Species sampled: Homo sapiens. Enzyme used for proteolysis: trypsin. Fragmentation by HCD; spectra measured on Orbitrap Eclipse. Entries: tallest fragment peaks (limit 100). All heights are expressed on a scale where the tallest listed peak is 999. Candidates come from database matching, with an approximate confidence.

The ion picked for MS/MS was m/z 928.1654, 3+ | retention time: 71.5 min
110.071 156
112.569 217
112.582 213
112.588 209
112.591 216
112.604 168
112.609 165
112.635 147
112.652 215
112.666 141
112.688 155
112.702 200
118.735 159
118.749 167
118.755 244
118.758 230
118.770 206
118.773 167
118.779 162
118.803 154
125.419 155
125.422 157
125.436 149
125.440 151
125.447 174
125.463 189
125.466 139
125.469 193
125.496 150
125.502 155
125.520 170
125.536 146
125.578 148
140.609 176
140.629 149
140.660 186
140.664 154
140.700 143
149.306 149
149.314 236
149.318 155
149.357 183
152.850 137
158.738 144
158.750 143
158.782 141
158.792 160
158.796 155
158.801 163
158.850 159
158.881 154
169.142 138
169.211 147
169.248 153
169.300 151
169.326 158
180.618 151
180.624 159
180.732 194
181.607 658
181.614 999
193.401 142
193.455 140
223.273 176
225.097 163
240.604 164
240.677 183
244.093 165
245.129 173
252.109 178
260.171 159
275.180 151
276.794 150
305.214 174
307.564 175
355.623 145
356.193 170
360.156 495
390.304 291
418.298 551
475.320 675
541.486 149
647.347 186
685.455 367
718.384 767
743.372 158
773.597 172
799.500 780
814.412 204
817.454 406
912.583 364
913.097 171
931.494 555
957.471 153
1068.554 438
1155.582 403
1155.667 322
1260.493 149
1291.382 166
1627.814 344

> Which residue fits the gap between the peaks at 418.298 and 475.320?
A difference of 57.022 is observed; it matches glycine (G), residue mass 57.021.

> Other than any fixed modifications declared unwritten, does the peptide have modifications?
Yes, modified as follows: a TMTpro tag on the N-terminus.

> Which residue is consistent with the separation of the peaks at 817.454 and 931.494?
Observed 114.040, residue mass 114.043, matched to asparagine (N).

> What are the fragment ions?
| m/z | ion |
|---|---|
| 799.50 | b_5 |
| 718.38 | y_7 |
| 475.32 | b_2 |
| 931.49 | y_9 |
| 418.30 | b_1 |
| 360.16 | internal DPF |
| 1068.55 | y_10 |
| 817.45 | y_8 |
| 1155.58 | y_11 |
| 685.46 | b_4 |
| 912.58 | b_6 |
| 1627.81 | y_15 |
| 1155.67 | b_8 |
| 390.30 | a_1 |
| 814.41 | y_15++ |
| 647.35 | y_6 |
| 305.21 | tag ion |
| 356.19 | internal NLQ |
| 110.07 | imm H |

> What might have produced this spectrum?
(tmtpro)-LGPLNLQDPFDLSHNVAANVTSR
Match confidence: 0.99

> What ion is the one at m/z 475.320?
mz=475.320; ion=b_2; description=the first 2 residues (LG), charge 1+

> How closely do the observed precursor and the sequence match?
The theoretical value, m/z 928.1651, yields a relative error of +0.3 ppm.

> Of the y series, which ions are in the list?
y6, y7, y8, y9, y10, y11 and y15.